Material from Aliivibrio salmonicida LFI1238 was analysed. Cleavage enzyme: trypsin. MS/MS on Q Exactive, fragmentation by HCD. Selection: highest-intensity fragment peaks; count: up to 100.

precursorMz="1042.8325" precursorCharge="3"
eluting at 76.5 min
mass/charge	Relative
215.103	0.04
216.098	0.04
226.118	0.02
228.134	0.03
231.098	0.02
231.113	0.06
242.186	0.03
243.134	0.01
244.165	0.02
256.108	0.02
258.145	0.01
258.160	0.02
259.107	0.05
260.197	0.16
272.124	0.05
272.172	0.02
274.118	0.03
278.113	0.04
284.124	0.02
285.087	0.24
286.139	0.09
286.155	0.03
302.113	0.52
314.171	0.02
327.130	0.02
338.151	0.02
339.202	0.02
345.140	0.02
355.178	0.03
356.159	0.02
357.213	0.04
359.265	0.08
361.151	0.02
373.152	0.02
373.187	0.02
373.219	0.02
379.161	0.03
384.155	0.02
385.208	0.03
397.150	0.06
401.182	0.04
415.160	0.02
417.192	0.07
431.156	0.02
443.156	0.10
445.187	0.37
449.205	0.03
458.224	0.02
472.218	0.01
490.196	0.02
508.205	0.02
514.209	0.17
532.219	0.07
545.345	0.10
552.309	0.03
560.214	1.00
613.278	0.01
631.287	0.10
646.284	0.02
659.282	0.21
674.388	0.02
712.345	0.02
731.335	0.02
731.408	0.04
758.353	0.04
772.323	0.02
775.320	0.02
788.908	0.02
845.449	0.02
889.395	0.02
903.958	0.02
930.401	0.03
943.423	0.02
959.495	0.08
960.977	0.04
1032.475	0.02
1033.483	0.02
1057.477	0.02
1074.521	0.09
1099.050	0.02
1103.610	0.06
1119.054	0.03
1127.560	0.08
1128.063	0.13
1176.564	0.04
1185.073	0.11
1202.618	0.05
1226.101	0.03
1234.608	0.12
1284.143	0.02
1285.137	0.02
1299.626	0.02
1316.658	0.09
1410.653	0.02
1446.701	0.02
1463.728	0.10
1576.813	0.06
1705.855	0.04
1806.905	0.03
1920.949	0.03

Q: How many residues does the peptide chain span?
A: It contains 26 residues.

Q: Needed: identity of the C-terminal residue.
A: K (lysine).

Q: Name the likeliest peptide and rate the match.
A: [-17.0265]-QFWDVVDGLYNTELFNKDNNGEWVLK (prob. 99%)

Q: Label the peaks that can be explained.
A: 215.103 [int DV], 216.098 [int NT], 231.098 [int TE], 231.113 [a2], 242.186 [y2-H2O], 243.134 [int EL], 258.160 [int WV-CO], 259.107 [b2], 260.197 [y2], 272.124 [int VDG], 274.118 [int WD-CO], 278.113 [int YN], 286.139 [int DGL], 286.155 [int WV], 302.113 [int WD], 314.171 [int DVV], 327.130 [int NTE-H2O], 345.140 [int NTE], 359.265 [y3], 361.151 [int YNT-H2O], 373.152 [int GEW], 379.161 [int YNT], 385.208 [int VDGL], 401.182 [int WDV], 415.160 [int NNGE], 417.192 [a3], 445.187 [b3], 449.205 [int DGLY], 458.224 [int NTEL], 472.218 [int NKDN], 508.205 [int YNTE], 532.219 [a4], 545.345 [y4], 560.214 [b4], 631.287 [a5], 659.282 [b5], 674.388 [y5], 731.408 [y6], 758.353 [b6], 788.908 [y13++], 845.449 [y7], 903.958 [y15++], 930.401 [b8], 959.495 [y8], 960.977 [y16++], 1074.521 [y9], 1099.050 [y18++], 1119.054 [y19-NH3++], 1127.560 [y19++], 1128.063 [y19++ 13C], 1176.564 [y20-NH3++], 1185.073 [y20++], 1202.618 [y10], 1226.101 [y21-NH3++], 1234.608 [y21++], 1284.143 [y22++], 1299.626 [y11-NH3], 1316.658 [y11], 1446.701 [y12-NH3], 1463.728 [y12], 1576.813 [y13], 1705.855 [y14], 1806.905 [y15], 1920.949 [y16]

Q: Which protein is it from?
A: Putative outer membrane protein (VSAL_I0165, B6EPC2), residues 340 to 365.

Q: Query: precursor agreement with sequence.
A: Against the calculated m/z of 1042.8330, the error is -0.4 ppm.